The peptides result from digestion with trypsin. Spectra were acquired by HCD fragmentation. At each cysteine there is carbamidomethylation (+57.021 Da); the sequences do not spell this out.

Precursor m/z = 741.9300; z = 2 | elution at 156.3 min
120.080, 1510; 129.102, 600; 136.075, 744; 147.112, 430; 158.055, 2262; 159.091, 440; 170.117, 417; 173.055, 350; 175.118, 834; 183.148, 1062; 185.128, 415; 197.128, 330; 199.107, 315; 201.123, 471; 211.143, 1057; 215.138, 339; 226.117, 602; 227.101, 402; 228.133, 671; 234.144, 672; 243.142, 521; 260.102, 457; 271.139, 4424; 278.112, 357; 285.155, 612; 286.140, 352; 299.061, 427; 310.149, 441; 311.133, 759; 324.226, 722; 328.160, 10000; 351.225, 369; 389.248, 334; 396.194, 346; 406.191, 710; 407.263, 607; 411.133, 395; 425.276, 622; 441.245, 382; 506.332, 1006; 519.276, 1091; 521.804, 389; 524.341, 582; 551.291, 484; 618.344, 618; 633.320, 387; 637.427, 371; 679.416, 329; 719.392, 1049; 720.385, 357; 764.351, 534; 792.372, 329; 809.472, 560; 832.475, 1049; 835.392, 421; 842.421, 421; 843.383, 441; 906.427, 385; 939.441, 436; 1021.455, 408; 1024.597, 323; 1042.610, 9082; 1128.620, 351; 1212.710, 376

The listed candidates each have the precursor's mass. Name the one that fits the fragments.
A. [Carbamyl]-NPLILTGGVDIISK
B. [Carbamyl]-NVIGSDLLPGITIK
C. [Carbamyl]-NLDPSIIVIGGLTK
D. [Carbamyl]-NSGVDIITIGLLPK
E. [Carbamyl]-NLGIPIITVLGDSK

E
b and y ions matched: 3 for A, 2 for B, 4 for C, 2 for D and 14 for E.

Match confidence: very high
Annotated peaks:
328.160  b3
1042.610  y10
271.139  b2
158.055  b1
519.276  y5
183.148  int. IP-CO
211.143  int. IP
719.392  y7
832.475  y8
311.133  b3-NH3
324.226  int. IPI
406.191  y4
234.144  y2
425.276  int. PIIT
618.344  y6
129.102  y1-H2O
524.341  int. PIITV
243.142  a2
201.123  int. TV
310.149  b3-H2O
147.112  y1
521.804  y10²⁺
441.245  b4
1212.710  y12
637.427  int. PIITVL
286.140  int. LGD
173.055  int. GD
215.138  int. IT
197.128  int. IT-H2O
1024.597  y10-H2O